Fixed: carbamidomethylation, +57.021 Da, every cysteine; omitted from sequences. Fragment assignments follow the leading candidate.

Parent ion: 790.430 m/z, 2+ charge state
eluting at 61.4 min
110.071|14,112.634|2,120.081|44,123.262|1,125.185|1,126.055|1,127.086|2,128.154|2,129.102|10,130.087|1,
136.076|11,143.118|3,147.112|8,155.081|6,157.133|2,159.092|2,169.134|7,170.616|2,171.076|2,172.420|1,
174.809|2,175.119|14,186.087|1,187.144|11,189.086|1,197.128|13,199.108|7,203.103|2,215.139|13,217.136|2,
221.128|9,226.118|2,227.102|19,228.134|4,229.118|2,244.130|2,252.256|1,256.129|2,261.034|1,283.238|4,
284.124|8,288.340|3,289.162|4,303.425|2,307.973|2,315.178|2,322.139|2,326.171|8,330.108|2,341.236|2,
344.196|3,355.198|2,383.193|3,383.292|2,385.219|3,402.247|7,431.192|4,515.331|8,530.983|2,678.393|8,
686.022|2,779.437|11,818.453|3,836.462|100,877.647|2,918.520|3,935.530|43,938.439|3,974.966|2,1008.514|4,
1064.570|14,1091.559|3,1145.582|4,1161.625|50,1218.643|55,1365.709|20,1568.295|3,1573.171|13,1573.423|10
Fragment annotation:
* 175.119 = y1
* 289.162 = y2
* 402.247 = y3
* 515.331 = y4
* 678.393 = y5
* 779.437 = y6
* 836.462 = y7
* 935.530 = y8
* 1064.570 = y9
* 1161.625 = y10
* 1218.643 = y11
* 1365.709 = y12
* 215.139 = b2
* 385.219 = y3-NH3
* 818.453 = y7-H2O
* 197.128 = b2-H2O
* 344.196 = b3-H2O
* 187.144 = a2
* 127.086 = internal GP-CO
* 155.081 = internal GP
* 199.108 = internal PE-CO
* 227.102 = internal PE
* 228.134 = internal IN
* 229.118 = internal EV
* 284.124 = internal GPE
* 322.139 = internal GTY
* 326.171 = internal PEV
* 383.193 = internal GPEV
* 431.192 = internal FGPE
* 120.081 = immonium F
* 136.076 = immonium Y
Match: ITFGPEVGTYIINR
Certainty: firm, 99%
Chemical formula: C73H114N18O21 | Calculated monoisotopic mass: 1578.8406 Da | Intensity explained: 76% | Cleavages seen: 12 of 13 | Precursor neutral mass: 1578.845 Da | Residues the ladder does not order: I1-T2

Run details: The sample was obtained from Schistosoma mansoni. The sample: material: esophageal fragment; time: adult, 45 days after mouse infection. The proteins were cleaved with trypsin.